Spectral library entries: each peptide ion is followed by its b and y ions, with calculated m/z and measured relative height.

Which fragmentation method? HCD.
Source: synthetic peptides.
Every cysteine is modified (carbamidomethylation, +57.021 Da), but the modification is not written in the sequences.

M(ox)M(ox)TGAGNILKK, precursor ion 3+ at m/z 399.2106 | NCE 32
147.113 470 y1
194.650 40 y3^2
251.192 100 y4^2
275.208 669 y2
295.078 350 b2
308.213 60 y5^2
336.724 200 y6^2
372.242 140 y7^2
388.292 999 y3
396.126 100 b3
400.753 300 y8^2
451.277 150 y9^2
453.147 380 b4
501.376 420 y4
524.184 230 b5
581.206 110 b6
615.419 100 y5
672.440 270 y6
695.249 150 b7
743.477 90 y7
800.499 140 y8

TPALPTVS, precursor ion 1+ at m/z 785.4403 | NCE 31
199.108 420 b2
205.118 70 y2
270.145 999 b3
383.229 480 b4
403.219 879 y4
480.282 50 b5
516.303 100 y5
581.329 50 b6
680.398 70 b7

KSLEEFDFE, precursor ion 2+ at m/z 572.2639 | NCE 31
148.060 819 y1
216.134 20 b2
295.129 490 y2
329.218 70 b3
425.203 20 b7^2
458.261 120 b4
587.304 200 b5
734.372 160 b6
849.399 999 b7
996.467 220 b8

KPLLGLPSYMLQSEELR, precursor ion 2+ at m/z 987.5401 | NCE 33
175.119 50 y1
226.155 90 b2
288.203 70 y2
339.239 140 b3
417.246 30 y3
452.323 170 b4
509.345 100 b5
622.429 450 b6
633.320 30 y5
676.829 30 y11^2
719.481 20 b7
761.379 30 y6
874.463 30 y7
923.493 40 y16^2
969.577 20 b9
1005.503 50 y8
1100.617 10 b10
1168.567 40 y9
1213.701 10 b11
1255.599 40 y10
1352.651 999 y11
1465.736 80 y12
1522.757 280 y13
1635.841 130 y14
1748.925 60 y15
1845.978 30 y16

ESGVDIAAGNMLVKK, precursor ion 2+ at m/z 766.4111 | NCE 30
147.113 90 y1
217.082 40 b2
274.103 200 b3
275.208 170 y2
373.172 70 b4
374.276 100 y3
466.273 30 y9^2
487.360 50 y4
488.199 160 b5
522.815 60 y10^2
580.329 90 y11^2
601.283 80 b6
618.401 20 y5
629.863 40 y12^2
658.374 140 y13^2
672.320 60 b7
701.890 90 y14^2
732.444 40 y6
743.357 20 b8
789.465 340 y7
860.502 549 y8
931.539 999 y9
1044.623 290 y10
1159.650 579 y11
1258.719 30 y12
1315.740 50 y13

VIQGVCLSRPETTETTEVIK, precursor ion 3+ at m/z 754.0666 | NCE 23
147.113 29 y1
213.160 294 b2
341.218 235 b3
398.240 88 b4
497.308 118 b5
507.282 88 b9^2
624.322 59 y11^2
702.372 147 y12^2
721.377 176 b13^2
745.888 264 y13^2
802.430 118 y14^2
882.446 617 y15^2
931.980 118 y16^2
960.491 999 y17^2
1001.002 29 b18^2
1024.520 852 y18^2
1247.637 88 y11

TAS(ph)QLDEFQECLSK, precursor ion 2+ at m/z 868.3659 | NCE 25
147.113 110 y1
173.092 160 b2
234.145 270 y2
347.229 120 y3
468.149 110 b4
507.260 230 y4
581.233 160 b5
636.302 280 y5
696.260 130 b6
764.361 360 y6
782.323 180 y12^2
911.429 579 y7
1040.472 370 y8
1155.499 999 y9
1268.583 400 y10

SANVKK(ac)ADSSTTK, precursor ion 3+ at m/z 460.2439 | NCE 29
147.113 240 y1
159.076 480 b2
248.160 120 y2
273.119 90 b3
335.698 40 b6^2
349.208 110 y3
436.240 130 y4
440.225 30 y8^2
504.272 490 y9^2
523.272 300 y5
553.806 330 y10^2
610.828 999 y11^2
638.299 190 y6
646.346 330 y12^2
709.336 260 y7
879.442 330 y8
1007.537 150 y9

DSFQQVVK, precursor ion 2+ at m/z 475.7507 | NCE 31
147.113 839 y1
203.066 410 b2
246.181 519 y2
301.187 40 y5^2
345.250 280 y3
350.135 20 b3
374.721 280 y6^2
473.308 539 y4
478.193 60 b4
601.367 999 y5
606.252 80 b5
705.320 60 b6
748.435 999 y6
835.467 50 y7

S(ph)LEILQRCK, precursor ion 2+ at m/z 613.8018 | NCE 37
147.113 200 y1
281.090 100 b2
307.143 90 y2
352.697 120 y5^2
409.239 120 y6^2
410.132 160 b3
463.245 140 y3
473.761 140 y7^2
530.303 80 y8^2
591.303 559 y4
704.387 999 y5
817.471 969 y6
946.514 410 y7

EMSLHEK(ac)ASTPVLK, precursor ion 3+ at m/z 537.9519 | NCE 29
147.113 120 y1
228.663 100 y4^2
260.197 170 y2
261.090 10 b2
322.703 10 y6^2
359.265 30 y3
456.318 450 y4
557.366 130 y5
576.325 490 y10^2
632.867 150 y11^2
644.398 360 y6
676.383 999 y12^2
715.435 300 y7
741.903 120 y13^2
885.540 50 y8
1014.583 80 y9

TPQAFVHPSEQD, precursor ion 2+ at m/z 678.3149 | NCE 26
134.045 50 y1
199.108 220 b2
262.103 180 y2
327.166 120 b3
398.203 240 b4
483.246 40 b9^2
545.272 120 b5
547.767 110 b10^2
575.231 739 y5
579.265 160 y10^2
611.796 460 b11^2
627.791 999 y11^2
644.340 190 b6
712.290 250 y6
781.399 340 b7
811.358 120 y7
958.427 450 y8
1029.464 529 y9
1094.526 170 b10
1157.522 230 y10